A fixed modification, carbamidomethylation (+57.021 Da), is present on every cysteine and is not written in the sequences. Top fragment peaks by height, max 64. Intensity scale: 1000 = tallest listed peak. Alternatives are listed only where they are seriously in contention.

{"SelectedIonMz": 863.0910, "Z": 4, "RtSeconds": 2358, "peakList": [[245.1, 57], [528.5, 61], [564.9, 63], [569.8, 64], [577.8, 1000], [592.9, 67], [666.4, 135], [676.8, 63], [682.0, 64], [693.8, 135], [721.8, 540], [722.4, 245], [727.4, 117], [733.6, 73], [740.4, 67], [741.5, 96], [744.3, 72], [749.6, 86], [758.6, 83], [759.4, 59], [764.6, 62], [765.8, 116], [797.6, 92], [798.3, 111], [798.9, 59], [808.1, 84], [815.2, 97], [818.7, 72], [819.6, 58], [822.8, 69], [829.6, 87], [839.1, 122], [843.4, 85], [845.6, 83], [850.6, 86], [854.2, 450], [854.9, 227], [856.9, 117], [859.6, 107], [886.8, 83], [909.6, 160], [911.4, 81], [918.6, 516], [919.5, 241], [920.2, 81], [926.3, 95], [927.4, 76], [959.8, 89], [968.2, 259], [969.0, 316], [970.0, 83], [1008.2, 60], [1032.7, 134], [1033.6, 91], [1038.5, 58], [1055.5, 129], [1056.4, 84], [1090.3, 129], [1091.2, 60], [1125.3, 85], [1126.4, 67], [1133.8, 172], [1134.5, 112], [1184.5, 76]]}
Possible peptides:
1) DLHSDDNEEESDEVEDNDNDSEM(ox)ERPVNR, probability 90%
PTMs: oxidation on M23 | Monoisotopic mass: 3448.3353 Da | Error: -0.1 ppm | Matched intensity: 29% | Bond coverage: 9 of 28 | Protein: Protein AF-9 (MLLT3, P42568) | Location: 409-437 | Organism: Homo sapiens
Marked peaks:
528.5 b9²⁺
569.8 y14³⁺
592.9 b10²⁺
682.0 y11²⁺
693.8 b12²⁺
808.1 b14²⁺
854.2 y14²⁺
918.6 y15²⁺
926.3 b8
968.2 y16²⁺
1032.7 y17²⁺
1055.5 b9
1056.4 b9 isotope
1090.3 y18²⁺
1133.8 y19²⁺ or y9
1184.5 b10

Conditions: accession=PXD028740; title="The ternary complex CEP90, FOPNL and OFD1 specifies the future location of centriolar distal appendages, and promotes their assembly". The sample was prepared from Homo sapiens. The proteins were cleaved with trypsin. Recorded with CID fragmentation (instrument: Orbitrap Fusion). MS2 resolution: low (0.5 m/z tolerance).